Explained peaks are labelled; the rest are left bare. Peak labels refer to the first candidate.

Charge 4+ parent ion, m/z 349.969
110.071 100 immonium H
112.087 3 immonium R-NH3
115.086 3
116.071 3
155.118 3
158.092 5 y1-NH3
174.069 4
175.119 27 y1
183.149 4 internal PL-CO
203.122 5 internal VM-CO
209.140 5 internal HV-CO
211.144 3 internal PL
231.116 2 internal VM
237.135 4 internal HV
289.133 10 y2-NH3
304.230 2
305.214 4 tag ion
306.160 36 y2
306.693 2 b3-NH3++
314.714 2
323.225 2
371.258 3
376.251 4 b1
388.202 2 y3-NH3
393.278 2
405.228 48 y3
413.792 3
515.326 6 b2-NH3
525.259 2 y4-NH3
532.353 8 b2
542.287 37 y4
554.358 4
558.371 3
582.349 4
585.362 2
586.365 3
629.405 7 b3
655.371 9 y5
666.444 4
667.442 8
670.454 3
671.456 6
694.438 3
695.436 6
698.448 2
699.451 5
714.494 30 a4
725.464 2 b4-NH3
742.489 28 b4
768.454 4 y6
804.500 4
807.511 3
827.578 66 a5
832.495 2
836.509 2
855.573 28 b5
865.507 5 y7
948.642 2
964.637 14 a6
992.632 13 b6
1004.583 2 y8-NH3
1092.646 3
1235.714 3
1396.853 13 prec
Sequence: [TMTpro]-ARPLLHVMR
Assignment confidence: very strong
Formula: C56[13C]7H110N18[15N]2O13S
Intensity explained: 85%
Bonds covered: 8 of 8
Observed mass: 1395.847 Da
Order not fixed by the main ion series: none

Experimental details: Derived from Rattus norvegicus. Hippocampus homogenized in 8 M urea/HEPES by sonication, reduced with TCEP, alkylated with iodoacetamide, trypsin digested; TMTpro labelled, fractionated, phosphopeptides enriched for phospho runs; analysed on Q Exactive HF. Peptides were produced with trypsin as the protease. Acquired on Q Exactive HF.